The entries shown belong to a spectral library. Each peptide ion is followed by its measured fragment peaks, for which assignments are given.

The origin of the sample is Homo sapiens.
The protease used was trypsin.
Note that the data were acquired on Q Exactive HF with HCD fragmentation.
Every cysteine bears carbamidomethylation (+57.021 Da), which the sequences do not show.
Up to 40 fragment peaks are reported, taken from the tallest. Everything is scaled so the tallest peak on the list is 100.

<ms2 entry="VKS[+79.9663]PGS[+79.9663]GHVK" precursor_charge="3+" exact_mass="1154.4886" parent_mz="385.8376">
<ions>
  <Peak mz="110.072" intensity="5" ann="H immonium"/>
  <Peak mz="129.103" intensity="73" ann="y_1-H2O+"/>
  <Peak mz="130.087" intensity="7" ann="y_1-NH3+"/>
  <Peak mz="147.113" intensity="12" ann="y_1+"/>
  <Peak mz="171.077" intensity="7"/>
  <Peak mz="175.119" intensity="6"/>
  <Peak mz="198.124" intensity="10"/>
  <Peak mz="216.135" intensity="6"/>
  <Peak mz="219.627" intensity="12"/>
  <Peak mz="228.171" intensity="14" ann="b_2+"/>
  <Peak mz="246.182" intensity="7" ann="y_2+"/>
  <Peak mz="255.146" intensity="6" ann="y_5-H3PO4++"/>
  <Peak mz="272.172" intensity="9"/>
  <Peak mz="296.101" intensity="6"/>
  <Peak mz="320.155" intensity="12"/>
  <Peak mz="320.519" intensity="46"/>
  <Peak mz="326.523" intensity="6"/>
  <Peak mz="327.190" intensity="9"/>
  <Peak mz="332.182" intensity="24" ann="y_7-H3PO4++"/>
  <Peak mz="336.703" intensity="100"/>
  <Peak mz="345.708" intensity="9"/>
  <Peak mz="353.178" intensity="71" ann="parent-H3PO4+++"/>
  <Peak mz="357.688" intensity="7"/>
  <Peak mz="358.179" intensity="7"/>
  <Peak mz="366.693" intensity="37"/>
  <Peak mz="369.225" intensity="13"/>
  <Peak mz="370.706" intensity="17"/>
  <Peak mz="376.179" intensity="6"/>
  <Peak mz="392.679" intensity="7"/>
  <Peak mz="406.677" intensity="6" ann="b_8-H3PO4++"/>
  <Peak mz="415.682" intensity="9" ann="y_8-H3PO4++"/>
  <Peak mz="419.695" intensity="8"/>
  <Peak mz="421.231" intensity="6"/>
  <Peak mz="430.741" intensity="26"/>
  <Peak mz="438.246" intensity="12"/>
  <Peak mz="479.729" intensity="41" ann="y_9-H3PO4++"/>
  <Peak mz="528.718" intensity="5" ann="y_9++"/>
  <Peak mz="566.306" intensity="6" ann="y_6-H3PO4+"/>
  <Peak mz="663.358" intensity="10" ann="y_7-H3PO4+"/>
  <Peak mz="732.380" intensity="6"/>
</ions>
</ms2>
Chance of being right: 0.99